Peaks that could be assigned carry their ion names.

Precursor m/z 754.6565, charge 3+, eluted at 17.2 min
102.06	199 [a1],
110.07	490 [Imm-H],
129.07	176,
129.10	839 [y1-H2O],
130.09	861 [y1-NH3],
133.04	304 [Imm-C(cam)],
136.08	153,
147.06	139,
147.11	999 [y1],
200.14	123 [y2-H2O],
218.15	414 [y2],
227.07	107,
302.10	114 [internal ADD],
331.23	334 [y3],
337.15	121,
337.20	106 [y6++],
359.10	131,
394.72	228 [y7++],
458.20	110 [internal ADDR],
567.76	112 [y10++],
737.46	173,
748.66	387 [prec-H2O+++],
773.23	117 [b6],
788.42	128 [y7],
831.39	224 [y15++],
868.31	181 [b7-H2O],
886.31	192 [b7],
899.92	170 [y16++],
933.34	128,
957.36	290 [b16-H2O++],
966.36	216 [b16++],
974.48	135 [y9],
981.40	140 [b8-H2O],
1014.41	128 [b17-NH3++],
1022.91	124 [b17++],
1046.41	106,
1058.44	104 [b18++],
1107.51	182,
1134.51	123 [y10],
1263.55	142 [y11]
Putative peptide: EC[Carbamidomethyl]C[Propionamide]HGDLLEC[Carbamidomethyl]ADDRADLAK
Estimated confidence: 0.75

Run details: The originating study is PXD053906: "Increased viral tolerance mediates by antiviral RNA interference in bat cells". Sample: Pteropus alecto. PaKi cells infected with SINV-GFP (MOI 0.5, 24 h); lysates immunoprecipitated with J2 anti-dsRNA or IgG on Protein A/G beads, eluted in SDS buffer; nanoLC-MS/MS on Easy-nLC 1000 with Q Exactive; label-free intensity quantification. Sample conditions: strain: PaKi (bat kidney cell line); material: cell lysate immunoprecipitate; treatment: Sindbis virus (SINV-GFP) infection; dose: MOI 0.5; time: 24 h post infection; extract: J2 anti-dsRNA antibody pull-down. The protease here was trypsin. How were the spectra acquired? On Q Exactive HF, using HCD.